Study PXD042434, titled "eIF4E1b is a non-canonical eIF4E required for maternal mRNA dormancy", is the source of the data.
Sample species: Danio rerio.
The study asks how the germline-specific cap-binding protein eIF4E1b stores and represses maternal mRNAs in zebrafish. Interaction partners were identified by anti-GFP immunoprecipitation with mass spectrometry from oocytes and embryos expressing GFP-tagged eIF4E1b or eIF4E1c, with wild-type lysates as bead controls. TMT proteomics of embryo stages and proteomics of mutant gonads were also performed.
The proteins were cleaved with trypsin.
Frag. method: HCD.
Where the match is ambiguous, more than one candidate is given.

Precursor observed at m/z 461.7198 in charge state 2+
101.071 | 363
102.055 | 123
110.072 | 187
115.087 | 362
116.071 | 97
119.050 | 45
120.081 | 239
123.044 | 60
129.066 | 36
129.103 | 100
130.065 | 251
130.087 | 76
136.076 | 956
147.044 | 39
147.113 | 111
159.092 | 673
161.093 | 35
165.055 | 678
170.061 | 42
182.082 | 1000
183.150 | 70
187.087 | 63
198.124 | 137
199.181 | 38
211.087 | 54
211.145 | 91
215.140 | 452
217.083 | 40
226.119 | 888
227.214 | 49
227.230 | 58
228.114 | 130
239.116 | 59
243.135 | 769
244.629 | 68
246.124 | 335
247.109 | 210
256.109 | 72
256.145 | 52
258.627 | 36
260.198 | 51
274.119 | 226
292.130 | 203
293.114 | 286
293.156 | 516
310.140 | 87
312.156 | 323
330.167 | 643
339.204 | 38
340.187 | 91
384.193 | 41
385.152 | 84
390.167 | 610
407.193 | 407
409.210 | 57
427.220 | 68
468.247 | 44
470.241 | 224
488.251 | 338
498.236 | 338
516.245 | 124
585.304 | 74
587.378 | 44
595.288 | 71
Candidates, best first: {"LESWPQY": "very strong, 98%"}
Cleavages seen: 5 of 6
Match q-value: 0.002
Protein: Elongation factor 1-alpha (eef1a1l3, Q7ZWA1)
Observed mass: 921.425 Da
Specificity: one end was not made by the enzyme
Order taken from the database: L1-E2
Marked peaks: Q immonium = 101.07, E immonium = 102.06, Y immonium = 136.08, W immonium = 159.09, y1 = 182.08, int(PQ-CO) = 198.12, a2 = 215.14, int(ES) = 217.08, int(PQ) = 226.12, b2 = 243.14, int(SW-CO) = 246.12, int(SW-H2O) = 256.11, int(SW) = 274.12, y2-H2O = 292.13, y2-NH3 = 293.11, y2 = 310.14, b3-H2O = 312.16, b3 = 330.17, y3-NH3 = 390.17, y3 = 407.19, a4 = 488.25, b4-H2O = 498.24, b4 = 516.25, b5-H2O = 595.29